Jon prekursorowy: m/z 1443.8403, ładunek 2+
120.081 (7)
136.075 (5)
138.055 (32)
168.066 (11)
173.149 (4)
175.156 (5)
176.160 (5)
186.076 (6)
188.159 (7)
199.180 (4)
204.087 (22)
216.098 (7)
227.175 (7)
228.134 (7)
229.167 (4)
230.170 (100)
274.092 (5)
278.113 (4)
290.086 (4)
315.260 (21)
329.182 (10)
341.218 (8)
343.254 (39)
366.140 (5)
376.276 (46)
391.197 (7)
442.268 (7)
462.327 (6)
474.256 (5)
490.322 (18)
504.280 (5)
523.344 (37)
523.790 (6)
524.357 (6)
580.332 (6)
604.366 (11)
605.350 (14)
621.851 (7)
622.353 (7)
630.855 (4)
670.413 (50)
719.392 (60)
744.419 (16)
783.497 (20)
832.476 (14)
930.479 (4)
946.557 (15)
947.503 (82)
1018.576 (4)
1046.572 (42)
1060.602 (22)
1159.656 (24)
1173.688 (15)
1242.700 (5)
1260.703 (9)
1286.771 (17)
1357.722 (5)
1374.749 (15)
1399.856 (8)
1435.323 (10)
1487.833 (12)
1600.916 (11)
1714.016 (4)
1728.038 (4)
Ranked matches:
1. [TMT6plex]-LFNDLDVLTNLILLNYIFFK[TMT6plex], probability 99%
Modifications: a TMT 6/10/11-plex tag on the N-terminus and a TMT 6/10/11-plex tag on K20 | Theoretical neutral mass: 2885.6712 Da | Precursor error: -1.8 ppm | Backbone bonds with an ion: 19 of 19 | Protein: Serpin A3-7 (SERPINA3-7, A2I7N3) | Position in protein: 192-211 | Protein's organism: Bos taurus
Peak assignments:
- cleaved tag, 230.17
- b6+, 947.50
- b4+, 719.39
- y3+, 670.41
- y1+, 376.28
- b7+, 1046.57
- b1+, 343.25
- y2+, 523.34
- b8+, 1159.66
- y6+, 1060.60
- a1+, 315.26
- y4+, 783.50
- b2+, 490.32
- y8+, 1286.77
- y5+, 946.56
- b10+, 1374.75
- y7+, 1173.69
- b5+, 832.48
- b11+, 1487.83
- b3+, 604.37
- b12+, 1600.92
- parent-NH3++, 1435.32
- internal LTN, 329.18
- b9+, 1260.70
- internal NLI, 341.22
- y9+, 1399.86
- internal LNY, 391.20
- internal NL, 228.13
- imm(F), 120.08
- internal LI, 227.18
- internal TN, 216.10
- internal LTNL, 442.27
- a2+, 462.33
- internal LLNY, 504.28
- b9-H2O+, 1242.70
- imm(Y), 136.08
- b10-NH3+, 1357.72
- a7+, 1018.58
- internal NY, 278.11
- b6-NH3+, 930.48
- y12+, 1728.04
- internal LI-CO, 199.18

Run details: Species of origin: Bos taurus. BCA protein assay; 35 µg protein reduced (DTT), alkylated (IAA), acetone-precipitated, trypsin-digested; TMT sixplex labelling with pooled internal standard; DDA LC-MS/MS on Q Exactive. Recorded for this sample: material: serum. For digestion, trypsin was used. The spectra were recorded on Q Exactive.